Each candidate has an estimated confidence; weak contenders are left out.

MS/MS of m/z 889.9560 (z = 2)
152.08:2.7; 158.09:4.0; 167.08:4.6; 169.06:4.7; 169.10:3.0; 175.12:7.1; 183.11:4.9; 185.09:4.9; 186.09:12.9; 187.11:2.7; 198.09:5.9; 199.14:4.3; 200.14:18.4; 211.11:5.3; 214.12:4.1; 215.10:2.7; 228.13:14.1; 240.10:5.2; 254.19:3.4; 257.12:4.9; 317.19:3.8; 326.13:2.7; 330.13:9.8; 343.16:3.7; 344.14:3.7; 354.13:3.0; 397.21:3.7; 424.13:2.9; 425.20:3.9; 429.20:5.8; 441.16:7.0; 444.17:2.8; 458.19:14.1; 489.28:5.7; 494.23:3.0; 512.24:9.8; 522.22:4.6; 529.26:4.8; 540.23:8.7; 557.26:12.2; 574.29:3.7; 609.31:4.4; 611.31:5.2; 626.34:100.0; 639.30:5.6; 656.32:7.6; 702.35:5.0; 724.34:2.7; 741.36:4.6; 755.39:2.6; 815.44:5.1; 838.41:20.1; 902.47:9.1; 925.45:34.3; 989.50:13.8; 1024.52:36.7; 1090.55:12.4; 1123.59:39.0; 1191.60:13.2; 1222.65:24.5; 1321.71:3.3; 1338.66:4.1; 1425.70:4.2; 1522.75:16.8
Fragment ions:
175.12,y1
489.28,y5
626.34,y6
741.36,y7
838.41,y8
925.45,y9
1024.52,y10
1123.59,y11
1222.65,y12
1321.71,y13
228.13,b2
343.16,b3
458.19,b4
557.26,b5
656.32,b6
755.39,b7
158.09,y1-NH3
609.31,y6-NH3
724.34,y7-NH3
211.11,b2-NH3
326.13,b3-NH3
441.16,b4-NH3
540.23,b5-NH3
639.30,b6-NH3
200.14,a2
529.26,a5
167.08,SP-H2O internal
169.10,VS-H2O internal
185.09,SP internal
187.11,VS internal
199.14,VV internal
214.12,GGV internal
215.10,DV internal
330.13,DDV internal
344.14,LDD internal
429.20,DDVV internal
Possible identities:
#1 NLDDVVVVSPDHGGVTR (0.99)
Mods: none
Molecular formula: C75H123N23O27
Error: +0.9 ppm
Intensity explained: 72%
Cleavages seen: 12 of 16
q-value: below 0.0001
Neutral mass: 1777.897 Da
Apparently also in the isolation window: NAAPSFTTSSLQQEAAR, charge 2, m/z 889.94; its peaks: b2 186.09, b3 257.12, y3 317.19, y5 574.29, y6 702.35, y7 815.44, y8 902.47, y9 989.50, y10 1090.55, y11 1191.60, y12 1338.66, y13 1425.70, y14 1522.75

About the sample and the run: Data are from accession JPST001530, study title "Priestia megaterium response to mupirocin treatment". This sample is of Priestia megaterium NBRC 15308 = ATCC 14581 origin. Sample details: strain: NBRC 15308 (ATCC 14581). The peptides result from digestion with trypsin. Source instrument: Q Exactive.